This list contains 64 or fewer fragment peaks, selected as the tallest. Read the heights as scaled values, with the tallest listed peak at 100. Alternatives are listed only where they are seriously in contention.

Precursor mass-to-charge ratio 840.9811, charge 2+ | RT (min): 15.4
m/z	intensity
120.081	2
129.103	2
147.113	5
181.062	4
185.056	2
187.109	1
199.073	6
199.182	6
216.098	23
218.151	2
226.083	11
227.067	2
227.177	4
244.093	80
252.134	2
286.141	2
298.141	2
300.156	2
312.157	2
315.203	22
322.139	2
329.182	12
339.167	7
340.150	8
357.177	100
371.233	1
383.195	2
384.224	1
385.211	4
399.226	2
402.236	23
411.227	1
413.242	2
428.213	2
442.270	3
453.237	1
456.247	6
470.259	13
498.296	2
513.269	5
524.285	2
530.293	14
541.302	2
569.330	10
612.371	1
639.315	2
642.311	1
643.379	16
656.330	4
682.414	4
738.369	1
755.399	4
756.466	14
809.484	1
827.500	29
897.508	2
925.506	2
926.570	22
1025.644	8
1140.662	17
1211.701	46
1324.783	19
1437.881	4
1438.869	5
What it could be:
1. NEIVADIVALLQSPAK, 75%
2. other, 25%
Observed mass: 1679.948 Da
Peak annotations: y1 (147.113), y2 (218.151), y3 (315.203), y4 (402.236), y5 (530.293), y6 (643.379), y7 (756.466), y8 (827.500), y9 (926.570), y13 (1324.783), y14 (1437.881), b2 (244.093), b3 (357.177), b4 (456.247), b6 (642.311), b7 (755.399), b9 (925.506), y1-H2O (129.103), y4-H2O (384.224), y4-NH3 (385.211), y5-NH3 (513.269), y8-H2O (809.484), y11-NH3++ (569.330), b2-H2O (226.083), b2-NH3 (227.067), b3-H2O (339.167), b3-NH3 (340.150), b7-NH3 (738.369), a2 (216.098), a3 (329.182), a9 (897.508), int LL-CO (199.182), int LL (227.177), int VAD (286.141), int ADI (300.156), int IVAD (399.226), int EIVA (413.242), int LLQS (442.270)

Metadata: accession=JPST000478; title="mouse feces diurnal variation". The study examines diurnal variation of the mouse fecal metaproteome. Feces were collected at several time points of the day (T1–T3) on several days (D1–D3), apparently from several mice, and analysed by shotgun proteomics. Recorded for this sample: organism: Mus musculus; material: feces. Proteolytic enzyme: trypsin. Mass spectrometer: Q Exactive.